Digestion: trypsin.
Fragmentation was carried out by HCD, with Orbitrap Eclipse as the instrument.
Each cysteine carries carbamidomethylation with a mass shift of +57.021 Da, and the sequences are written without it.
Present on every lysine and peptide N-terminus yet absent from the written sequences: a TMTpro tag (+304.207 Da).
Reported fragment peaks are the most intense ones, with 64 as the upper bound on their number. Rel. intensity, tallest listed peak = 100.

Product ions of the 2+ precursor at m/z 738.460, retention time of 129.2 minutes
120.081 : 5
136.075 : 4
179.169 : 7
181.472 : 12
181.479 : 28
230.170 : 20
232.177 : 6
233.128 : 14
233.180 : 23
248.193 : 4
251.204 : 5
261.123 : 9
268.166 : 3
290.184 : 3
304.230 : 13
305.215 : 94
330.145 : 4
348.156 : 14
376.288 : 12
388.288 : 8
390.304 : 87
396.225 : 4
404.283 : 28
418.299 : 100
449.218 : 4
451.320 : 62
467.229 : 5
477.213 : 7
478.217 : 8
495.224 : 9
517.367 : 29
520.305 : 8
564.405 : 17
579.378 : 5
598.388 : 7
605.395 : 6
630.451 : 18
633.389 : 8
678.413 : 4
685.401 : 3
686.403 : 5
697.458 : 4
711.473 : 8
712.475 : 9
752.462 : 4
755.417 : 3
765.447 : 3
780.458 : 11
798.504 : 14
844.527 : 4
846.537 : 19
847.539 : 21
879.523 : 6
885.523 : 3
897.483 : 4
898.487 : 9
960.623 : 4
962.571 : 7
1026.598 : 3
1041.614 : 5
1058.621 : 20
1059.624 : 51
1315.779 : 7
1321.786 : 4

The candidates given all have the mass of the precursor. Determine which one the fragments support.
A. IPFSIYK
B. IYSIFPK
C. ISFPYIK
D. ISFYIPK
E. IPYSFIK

Which one? E, IPYSFIK.

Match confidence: 98%
Annotation: Imm-F (120.08) | Imm-Y (136.08) | tag ion (305.22) | PYS-18 internal (330.15) | PYS internal (348.16) | a(1) (390.30) | b(1) (418.30) | y(1) (451.32) | PYSF internal (495.22) | y(2) (564.41) | b(3) (678.41) | y(3) (711.47) | b(4) (765.45) | y(4) (798.50) | y(6) (1058.62)
Another precursor seems to contribute: TNLFVFK/2 at m/z 738.96, with b(2) (520.31) | y(2) (598.39) | b(3) (633.39) | y(3) (697.46) | b(4) (780.46) | y(4) (844.53) | b(5) (879.52) | b(6) (1026.60)